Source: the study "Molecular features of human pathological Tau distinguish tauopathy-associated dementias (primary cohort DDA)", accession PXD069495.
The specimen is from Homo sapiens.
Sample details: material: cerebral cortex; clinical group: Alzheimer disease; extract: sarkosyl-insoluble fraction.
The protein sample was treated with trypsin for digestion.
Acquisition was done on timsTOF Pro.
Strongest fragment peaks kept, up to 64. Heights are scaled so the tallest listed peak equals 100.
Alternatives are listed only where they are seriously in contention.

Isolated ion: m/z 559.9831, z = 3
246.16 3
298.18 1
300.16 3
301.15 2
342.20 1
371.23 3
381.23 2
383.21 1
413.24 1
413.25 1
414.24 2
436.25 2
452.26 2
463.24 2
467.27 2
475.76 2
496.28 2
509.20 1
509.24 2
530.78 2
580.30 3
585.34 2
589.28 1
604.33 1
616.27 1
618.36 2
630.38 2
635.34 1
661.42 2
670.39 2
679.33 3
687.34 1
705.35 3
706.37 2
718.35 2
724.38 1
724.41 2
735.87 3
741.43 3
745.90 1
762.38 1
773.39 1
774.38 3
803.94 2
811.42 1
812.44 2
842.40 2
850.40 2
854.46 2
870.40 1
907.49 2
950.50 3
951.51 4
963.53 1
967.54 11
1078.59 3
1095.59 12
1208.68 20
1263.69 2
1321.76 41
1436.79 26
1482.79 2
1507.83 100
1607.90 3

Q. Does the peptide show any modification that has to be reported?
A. The answer is no.

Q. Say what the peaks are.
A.
246.16: y_2
300.16: internal ADL
342.20: internal DLL
371.23: y_6++
383.21: internal PER
413.24: internal ADLL
475.76: y_8-NH3++
585.34: y_5
724.41: y_6-NH3
741.43: y_6
745.90: y_13-NH3++
803.94: y_14++
950.50: y_8-NH3
967.54: y_8
1095.59: y_9
1208.68: y_10
1321.76: y_11
1436.79: y_12
1507.83: y_13

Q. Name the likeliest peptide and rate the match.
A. AVADLLQPERPLEAR (firm, 99%)

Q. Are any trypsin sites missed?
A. None present.

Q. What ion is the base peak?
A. You are looking at y_13 at m/z 1507.83, which corresponds to the last 13 residues (ADLLQPERPLEAR), charge 1+.

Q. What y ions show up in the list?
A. y2, y5, y6, y8, y9, y10, y11, y12, y13 and y14.